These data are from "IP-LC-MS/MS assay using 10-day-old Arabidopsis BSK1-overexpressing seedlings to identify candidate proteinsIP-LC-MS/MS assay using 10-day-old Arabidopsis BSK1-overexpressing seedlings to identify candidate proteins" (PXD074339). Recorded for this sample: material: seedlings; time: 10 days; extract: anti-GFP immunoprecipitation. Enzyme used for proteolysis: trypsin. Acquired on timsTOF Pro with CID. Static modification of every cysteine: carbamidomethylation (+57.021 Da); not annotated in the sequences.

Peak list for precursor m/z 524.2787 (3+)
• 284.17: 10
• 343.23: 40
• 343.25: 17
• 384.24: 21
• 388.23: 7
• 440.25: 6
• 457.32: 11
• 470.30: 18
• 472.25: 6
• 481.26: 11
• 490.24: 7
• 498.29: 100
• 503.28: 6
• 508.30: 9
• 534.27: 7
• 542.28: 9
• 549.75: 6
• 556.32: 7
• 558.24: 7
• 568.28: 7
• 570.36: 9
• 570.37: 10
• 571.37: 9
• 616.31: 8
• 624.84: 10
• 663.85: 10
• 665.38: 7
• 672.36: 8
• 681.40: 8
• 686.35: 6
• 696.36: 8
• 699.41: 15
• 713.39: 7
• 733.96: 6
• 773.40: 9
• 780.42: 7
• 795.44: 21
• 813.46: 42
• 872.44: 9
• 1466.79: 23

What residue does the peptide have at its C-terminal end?
Lysine [K].

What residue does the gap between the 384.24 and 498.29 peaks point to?
Taking the difference yields 114.05, in agreement with asparagine (N), residue mass 114.04.

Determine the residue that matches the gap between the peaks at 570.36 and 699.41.
The gap comes to 129.05. The residue that fits is glutamate (E), residue mass 129.04.

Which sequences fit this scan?
1) NLRNPYNENLPVK, 0.90

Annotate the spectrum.
343.23 y3
570.36 y5
699.41 y6
813.46 y7
672.36 y11 2+
384.24 b3
498.29 b4
872.44 b7
681.40 y6-H2O
795.44 y7-H2O
663.85 y11-NH3 2+
481.26 b4-NH3
549.75 b9-NH3 2+

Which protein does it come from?
30-kDa cleavage and polyadenylation specificity factor 30 (CPSF30, A9LNK9), residues 340 to 352 (not unique: other genes encoding it, 2).

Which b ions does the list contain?
b3, b4 and b7.